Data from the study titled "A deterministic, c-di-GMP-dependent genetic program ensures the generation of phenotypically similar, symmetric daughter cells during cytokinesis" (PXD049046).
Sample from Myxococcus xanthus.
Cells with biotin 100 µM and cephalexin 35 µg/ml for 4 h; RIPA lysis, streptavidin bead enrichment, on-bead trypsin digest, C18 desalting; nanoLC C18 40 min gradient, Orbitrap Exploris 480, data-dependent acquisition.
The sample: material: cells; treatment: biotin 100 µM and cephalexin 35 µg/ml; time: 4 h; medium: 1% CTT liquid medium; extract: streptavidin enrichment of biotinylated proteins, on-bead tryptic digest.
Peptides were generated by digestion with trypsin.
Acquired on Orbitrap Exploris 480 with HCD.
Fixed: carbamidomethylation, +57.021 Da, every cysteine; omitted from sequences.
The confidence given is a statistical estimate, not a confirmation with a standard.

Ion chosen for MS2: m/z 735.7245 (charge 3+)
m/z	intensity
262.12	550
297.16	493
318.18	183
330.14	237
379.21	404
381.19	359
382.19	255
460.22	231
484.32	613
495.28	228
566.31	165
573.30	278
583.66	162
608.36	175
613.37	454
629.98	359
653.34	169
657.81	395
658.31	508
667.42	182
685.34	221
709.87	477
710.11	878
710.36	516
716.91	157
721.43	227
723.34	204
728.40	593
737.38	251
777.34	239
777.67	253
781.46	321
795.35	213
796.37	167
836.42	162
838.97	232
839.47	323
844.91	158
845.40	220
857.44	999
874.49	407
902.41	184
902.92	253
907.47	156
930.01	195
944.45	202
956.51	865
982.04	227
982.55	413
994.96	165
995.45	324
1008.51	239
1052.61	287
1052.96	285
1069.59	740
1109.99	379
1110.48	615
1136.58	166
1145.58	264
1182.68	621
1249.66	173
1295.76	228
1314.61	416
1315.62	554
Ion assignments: y4 (484.32), y5 (613.37), y6 (728.40), y7 (857.44), y8 (956.51), y9 (1069.59), y10 (1182.68), y11 (1295.76), y12++ (716.91), y14++ (838.97), y15++ (874.49), y17++ (982.04), b4 (330.14), b11 (1136.58), y16-NH3++ (930.01), internal-QAP (297.16), internal-PFH (382.19), internal-PFHI (495.28), internal-PFHIL (608.36), y14++ isotope (839.47), y17++ isotope (982.55)
Top hit: AGNSQAPFHILLVEDEPVIR [99%]
Modified residues: none | Calculated monoisotopic mass: 2204.1590 Da | Bond coverage: 13 of 19 | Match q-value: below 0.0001 | Species: Myxococcus xanthus | Order not shown by the fragments: A1-N3, P7-F8, P17-R20
Probable second peptide in the scan: GFGFIAQDDGGADVFCHHTAIQTDGFR, charge 4, m/z 735.58; its peaks: b3 (262.12), y3 (379.21), y6 (723.34), y7 (836.42), y9 (1008.51)